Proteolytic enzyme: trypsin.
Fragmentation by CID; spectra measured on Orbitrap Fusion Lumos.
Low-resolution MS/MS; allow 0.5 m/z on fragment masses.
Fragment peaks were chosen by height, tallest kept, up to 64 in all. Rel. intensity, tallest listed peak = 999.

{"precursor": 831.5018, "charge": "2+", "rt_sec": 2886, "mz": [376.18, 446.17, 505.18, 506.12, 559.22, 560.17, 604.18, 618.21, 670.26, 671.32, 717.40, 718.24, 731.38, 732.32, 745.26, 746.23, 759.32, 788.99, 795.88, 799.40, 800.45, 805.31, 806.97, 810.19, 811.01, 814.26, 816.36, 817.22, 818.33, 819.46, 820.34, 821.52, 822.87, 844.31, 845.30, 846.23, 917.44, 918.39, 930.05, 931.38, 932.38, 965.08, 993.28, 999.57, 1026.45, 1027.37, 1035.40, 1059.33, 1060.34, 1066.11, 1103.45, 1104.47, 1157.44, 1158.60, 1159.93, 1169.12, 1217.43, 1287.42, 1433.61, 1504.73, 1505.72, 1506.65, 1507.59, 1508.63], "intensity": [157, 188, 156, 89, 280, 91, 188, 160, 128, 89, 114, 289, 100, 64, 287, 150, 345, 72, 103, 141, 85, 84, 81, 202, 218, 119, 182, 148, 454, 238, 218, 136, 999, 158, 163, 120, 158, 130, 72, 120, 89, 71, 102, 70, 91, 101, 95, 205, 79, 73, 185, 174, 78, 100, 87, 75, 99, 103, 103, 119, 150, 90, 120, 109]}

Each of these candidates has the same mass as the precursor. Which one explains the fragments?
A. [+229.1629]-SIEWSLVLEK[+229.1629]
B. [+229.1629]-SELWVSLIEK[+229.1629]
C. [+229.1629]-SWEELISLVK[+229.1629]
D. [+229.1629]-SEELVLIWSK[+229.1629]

Selected: B, [+229.1629]-SELWVSLIEK[+229.1629].

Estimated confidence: very high, 99%
Fragment annotation:
y1 376.18
y2 505.18
y3 618.21
y4 731.38
y5 818.33
y6 917.44
y7 1103.45
b2 446.17
b3 559.22
b4 745.26
b5 844.31
b6 931.38
b8 1157.44
b7-18 1026.45
a5 816.36
b3 M+1 560.17
b4 M+1 746.23
y5 M+1 819.46
b6 M+1 932.38